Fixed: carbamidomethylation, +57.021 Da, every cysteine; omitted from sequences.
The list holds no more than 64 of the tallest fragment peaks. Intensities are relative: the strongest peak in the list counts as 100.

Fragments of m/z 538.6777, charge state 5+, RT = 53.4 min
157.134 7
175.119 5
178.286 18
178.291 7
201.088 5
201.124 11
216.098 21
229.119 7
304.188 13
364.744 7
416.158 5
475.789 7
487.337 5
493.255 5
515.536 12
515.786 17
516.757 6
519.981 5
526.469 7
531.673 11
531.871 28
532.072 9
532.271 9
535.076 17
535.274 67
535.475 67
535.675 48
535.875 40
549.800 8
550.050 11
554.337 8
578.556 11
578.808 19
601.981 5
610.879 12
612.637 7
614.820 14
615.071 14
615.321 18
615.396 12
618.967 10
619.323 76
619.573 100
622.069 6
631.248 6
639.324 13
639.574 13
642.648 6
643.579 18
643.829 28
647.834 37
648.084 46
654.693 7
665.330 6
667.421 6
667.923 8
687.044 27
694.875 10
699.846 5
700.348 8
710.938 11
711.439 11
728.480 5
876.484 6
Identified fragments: 175.119 y1 | 487.337 y4 | 615.396 y5 | 728.480 y6 | 364.744 y6^2 | 554.337 y9^2 | 610.879 y10^2 | 667.421 y11^2 | 710.938 y12^2 | 519.981 y13^3 | 654.693 y17^3 | 687.044 y18^3 | 216.098 b2 | 631.248 b5 | 535.076 prec-H2O^5 | 535.274 prec-NH3^5 | 416.158 int(YDH) | 535.475 prec-NH3^5+i | 535.675 prec-NH3^5+2i | 535.875 prec-NH3^5+3i | 667.923 y11^2+i | 711.439 y12^2+i
Peptide candidates:
- TNYDHPSAMDHSLLLEHLQALKR (very high)
Calculated mass: 2688.3442 Da; Backbone bonds with an ion: 12 of 22; Neutral mass: 2688.352 Da; Order not fixed by the main ion series: T1-N2, Y3-H5, S7-D10, L15-H17, A20-K22

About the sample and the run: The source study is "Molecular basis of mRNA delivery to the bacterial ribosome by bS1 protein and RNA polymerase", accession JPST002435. Sample origin: Escherichia coli. Sample conditions: fraction: peptide SEC fraction 9. Proteolysis: trypsin. Acquisition: HCD on Orbitrap Fusion Lumos.